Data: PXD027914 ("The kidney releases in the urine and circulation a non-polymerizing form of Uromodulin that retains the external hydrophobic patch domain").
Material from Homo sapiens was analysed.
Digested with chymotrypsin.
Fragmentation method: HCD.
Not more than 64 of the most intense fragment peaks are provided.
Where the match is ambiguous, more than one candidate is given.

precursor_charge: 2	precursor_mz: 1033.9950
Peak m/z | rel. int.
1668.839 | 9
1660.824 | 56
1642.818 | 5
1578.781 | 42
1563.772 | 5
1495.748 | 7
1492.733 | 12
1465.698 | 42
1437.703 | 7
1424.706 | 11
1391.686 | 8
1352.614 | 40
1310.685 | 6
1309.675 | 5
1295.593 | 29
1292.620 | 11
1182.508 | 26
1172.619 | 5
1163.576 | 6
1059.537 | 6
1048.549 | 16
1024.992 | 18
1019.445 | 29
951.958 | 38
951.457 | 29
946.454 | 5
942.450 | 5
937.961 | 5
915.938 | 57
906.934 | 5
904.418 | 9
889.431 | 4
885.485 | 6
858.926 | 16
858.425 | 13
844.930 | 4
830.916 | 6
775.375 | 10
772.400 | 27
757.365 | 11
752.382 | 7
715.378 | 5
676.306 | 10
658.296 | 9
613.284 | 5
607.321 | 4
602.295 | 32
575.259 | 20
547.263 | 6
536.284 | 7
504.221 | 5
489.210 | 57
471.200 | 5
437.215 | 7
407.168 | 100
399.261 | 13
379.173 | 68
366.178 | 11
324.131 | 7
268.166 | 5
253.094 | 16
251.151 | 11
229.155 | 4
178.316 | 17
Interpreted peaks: 489.210 [y4] | 602.295 [y5 +L] | 715.378 [y6 +I] | 772.400 [y7 +G] | 885.485 [y8 +I] | 1048.549 [y9 +Y] | 1163.576 [y10 +D] | 1292.620 [y11 +E] | 1391.686 [y12 +V] | 1492.733 [y13 +T] | 1563.772 [y14 +A] | 1660.824 [y15 +P] | 830.916 [y15^2] | 407.168 [b4] | 504.221 [b5 +P] | 575.259 [b6 +A] | 676.306 [b7 +T] | 775.375 [b8 +V] | 904.418 [b9 +E] | 1019.445 [b10 +D] | 1182.508 [b11 +Y] | 1295.593 [b12 +I] | 1352.614 [b13 +G] | 1465.698 [b14 +I] | 1578.781 [b15 +L] | 858.425 [b16^2 +H] | 915.938 [b17^2 +D] | 951.457 [b18^2 +A] | 471.200 [y4-H2O] | 1642.818 [y15-H2O] | 658.296 [b7-H2O] | 757.365 [b8-H2O] | 906.934 [b17-H2O^2] | 942.450 [b18-H2O^2] | 379.173 [a4] | 547.263 [a6] | 1437.703 [a14] | 1024.992 [precursor-H2O^2] | 251.151 [int(LH)] | 253.094 [int(HD)] | 324.131 [int(HDA)] | 366.178 [int(LHD)] | 437.215 [int(LHDA)] | 613.284 [int(PATVED)] | 858.926 [b16^2 isotope] | 951.958 [b18^2 isotope]
Proposed peptide: (pyro)-QSAHPATVEDYIGILHDAF
Probability correct: 0.99
Mods: cyclisation to pyroglutamate on the N-terminus
Elemental formula: C94H135N23O30
Theoretical neutral mass: 2065.9745 Da
Precursor mass error: +0.4 ppm
Protein's organism: Homo sapiens
Neutral mass: 2065.975 Da
Stretches of unproven order: Q1-H4